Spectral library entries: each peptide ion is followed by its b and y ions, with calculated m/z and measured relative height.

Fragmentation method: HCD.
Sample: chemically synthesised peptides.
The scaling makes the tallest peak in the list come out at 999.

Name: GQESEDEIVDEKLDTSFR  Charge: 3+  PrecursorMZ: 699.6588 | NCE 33
175.119 = 190 y(1); 186.087 = 999 b(2); 315.130 = 170 b(3); 322.187 = 60 y(2); 409.219 = 90 y(3); 433.740 = 110 y(7)++; 498.261 = 150 y(8)++; 510.267 = 579 y(4)
555.775 = 220 y(9)++; 605.309 = 380 y(10)++; 625.294 = 500 y(5); 661.851 = 260 y(11)++; 726.372 = 260 y(12)++; 738.378 = 639 y(6); 783.886 = 360 y(13)++; 848.407 = 270 y(14)++
866.473 = 340 y(7); 891.923 = 569 y(15)++; 956.445 = 519 y(16)++; 995.516 = 350 y(8); 1110.543 = 759 y(9); 1209.611 = 749 y(10); 1322.695 = 190 y(11); 1451.738 = 20 y(12)

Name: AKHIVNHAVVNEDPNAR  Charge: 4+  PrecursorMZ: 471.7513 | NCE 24
175.119 = 10 y(1); 200.139 = 30 b(2); 229.130 = 430 y(4)++; 246.156 = 30 y(2); 286.643 = 30 y(5)++; 324.191 = 10 b(9)+++; 337.198 = 10 b(3); 351.164 = 10 y(6)++
357.214 = 20 b(10)+++; 360.199 = 90 y(3); 395.228 = 50 b(11)+++; 436.248 = 90 b(8)++; 438.242 = 60 b(12)+++; 450.282 = 10 b(4); 457.252 = 999 y(4); 476.585 = 80 b(13)+++
485.783 = 250 b(9)++; 535.317 = 220 b(10)++; 572.279 = 90 y(5); 592.338 = 400 b(11)++; 656.860 = 350 b(12)++; 701.321 = 20 y(6); 714.373 = 190 b(13)++; 970.558 = 20 b(9)

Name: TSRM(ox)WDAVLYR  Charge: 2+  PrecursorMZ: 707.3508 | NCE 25
175.119 = 220 y(1); 338.182 = 40 y(2); 345.188 = 110 b(3); 451.266 = 60 y(3); 482.221 = 20 b(8)++; 492.223 = 20 b(4); 550.335 = 30 y(4); 613.311 = 40 y(9)++
621.372 = 999 y(5); 736.399 = 70 y(6); 793.330 = 679 b(6); 922.478 = 60 y(7); 963.435 = 100 b(8); 1069.514 = 60 y(8); 1076.519 = 90 b(9); 1239.583 = 100 b(10)

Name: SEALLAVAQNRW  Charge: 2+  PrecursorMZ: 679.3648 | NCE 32
217.082 = 390 b(2); 288.119 = 839 b(3); 361.198 = 30 y(2); 401.203 = 270 b(4); 475.241 = 80 y(3); 514.287 = 70 b(5); 585.324 = 70 b(6); 603.300 = 190 y(4)
674.337 = 589 y(5); 684.393 = 10 b(7); 773.405 = 569 y(6); 844.442 = 999 y(7); 957.526 = 619 y(8); 1070.611 = 110 y(9); 1141.648 = 100 y(10)

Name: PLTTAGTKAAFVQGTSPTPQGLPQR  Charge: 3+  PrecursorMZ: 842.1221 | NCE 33
175.119 = 110 y(1); 211.144 = 320 b(2); 303.178 = 20 y(2); 312.192 = 170 b(3); 398.227 = 350 y(7)++; 400.230 = 539 y(3); 413.239 = 70 b(4); 421.243 = 20 b(9)++
448.751 = 20 y(8)++; 484.277 = 80 b(5); 497.277 = 50 y(9)++; 513.314 = 60 y(4); 530.295 = 30 b(11)++; 540.793 = 30 y(10)++; 541.298 = 40 b(6); 570.336 = 260 y(5)
579.830 = 10 b(12)++; 642.346 = 60 b(7); 643.859 = 20 b(13)++; 698.394 = 110 y(6); 770.441 = 50 b(8); 795.447 = 799 y(7); 841.478 = 60 b(9); 842.444 = 150 y(16)++
896.495 = 110 y(8); 912.515 = 90 b(10); 993.548 = 999 y(9); 1059.583 = 120 b(11); 1080.580 = 340 y(10); 1157.611 = 20 y(23)++; 1158.652 = 90 b(12); 1181.627 = 110 y(11)
1238.649 = 320 y(12); 1343.732 = 10 b(14); 1366.707 = 110 y(13); 1444.779 = 20 b(15); 1465.776 = 40 y(14); 1531.812 = 10 b(16); 1612.844 = 30 y(15); 1683.881 = 20 y(16)
1754.918 = 20 y(17)

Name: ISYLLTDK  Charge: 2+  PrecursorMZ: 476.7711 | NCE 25
147.113 = 20 y(1); 201.123 = 390 b(2); 262.140 = 40 y(2); 363.187 = 130 y(3); 364.187 = 90 b(3); 376.713 = 80 y(6)++; 476.271 = 240 y(4); 477.271 = 160 b(4)
589.356 = 240 y(5); 590.355 = 70 b(5); 752.419 = 869 y(6); 839.451 = 999 y(7)

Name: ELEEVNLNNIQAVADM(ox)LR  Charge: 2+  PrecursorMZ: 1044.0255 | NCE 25
175.119 = 110 y(1); 243.134 = 80 b(2); 288.203 = 70 y(2); 372.177 = 140 b(3); 435.238 = 120 y(3); 501.219 = 310 b(4); 550.265 = 300 y(4); 600.288 = 290 b(5)
621.302 = 999 y(5); 714.330 = 140 b(6); 720.371 = 350 y(6); 744.385 = 30 y(13)++; 791.408 = 480 y(7); 793.920 = 50 y(14)++; 827.415 = 250 b(7); 858.441 = 40 y(15)++
919.467 = 649 y(8); 922.962 = 60 y(16)++; 941.457 = 60 b(8); 979.504 = 10 y(17)++; 1032.551 = 230 y(9); 1055.500 = 70 b(9); 1146.594 = 290 y(10); 1168.584 = 170 b(10)
1260.636 = 619 y(11); 1296.643 = 50 b(11); 1367.680 = 60 b(12); 1373.721 = 210 y(12); 1466.749 = 70 b(13); 1487.763 = 509 y(13); 1537.786 = 20 b(14); 1586.832 = 90 y(14)
1715.875 = 20 y(15)